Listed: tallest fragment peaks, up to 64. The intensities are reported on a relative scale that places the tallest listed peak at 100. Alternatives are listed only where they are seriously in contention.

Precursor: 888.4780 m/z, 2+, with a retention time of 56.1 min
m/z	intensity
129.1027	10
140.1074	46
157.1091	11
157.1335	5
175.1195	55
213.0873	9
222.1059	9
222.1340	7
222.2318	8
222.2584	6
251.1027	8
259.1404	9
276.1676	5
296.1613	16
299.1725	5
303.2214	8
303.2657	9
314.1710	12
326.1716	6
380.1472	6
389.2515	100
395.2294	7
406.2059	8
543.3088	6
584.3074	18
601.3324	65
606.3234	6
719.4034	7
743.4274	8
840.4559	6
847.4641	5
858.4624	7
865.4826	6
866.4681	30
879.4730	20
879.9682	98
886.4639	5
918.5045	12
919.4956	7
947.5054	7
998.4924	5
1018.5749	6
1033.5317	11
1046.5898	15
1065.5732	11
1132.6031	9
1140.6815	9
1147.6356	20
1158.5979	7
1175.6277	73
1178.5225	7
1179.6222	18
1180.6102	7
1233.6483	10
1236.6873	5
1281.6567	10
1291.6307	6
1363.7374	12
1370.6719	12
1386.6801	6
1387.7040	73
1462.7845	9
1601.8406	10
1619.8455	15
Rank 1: RAMK(+56.03)TVFGVEPDLTR
Certainty: 0.90
Modified residues: propionylation on K4
Precursor mass error: +0.8 ppm
Backbone bonds with an ion: 10 of 14
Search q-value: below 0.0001
Matched peaks: y3 = 389.2515, precursor-NH3²⁺ = 879.9682, b12 = 1387.7040, b10 = 1175.6277, y5 = 601.3324, y1 = 175.1195, a10 = 1147.6356, precursor-H2O²⁺ = 879.4730, y5-NH3 = 584.3074, y14 = 1619.8455, b9 = 1046.5898, b12-NH3 = 1370.6719, y1-H2O = 157.1091, y9 = 1033.5317, y11 = 1233.6483, b14 = 1601.8406, y10 = 1132.6031, y2-NH3 = 259.1404, int(PD) = 213.0873, b6 = 743.4274, b10-NH3 = 1158.5979, int(VEP) = 326.1716, b4 = 543.3088, y8 = 886.4639, y2 = 276.1676

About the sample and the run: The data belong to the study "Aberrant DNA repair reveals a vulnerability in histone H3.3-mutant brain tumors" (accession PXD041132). Derived from Homo sapiens. Sample details: strain: U2OS; material: cells (histone gel bands from total extract). The protease here was trypsin. How were the spectra acquired? On Q Exactive HF, using HCD.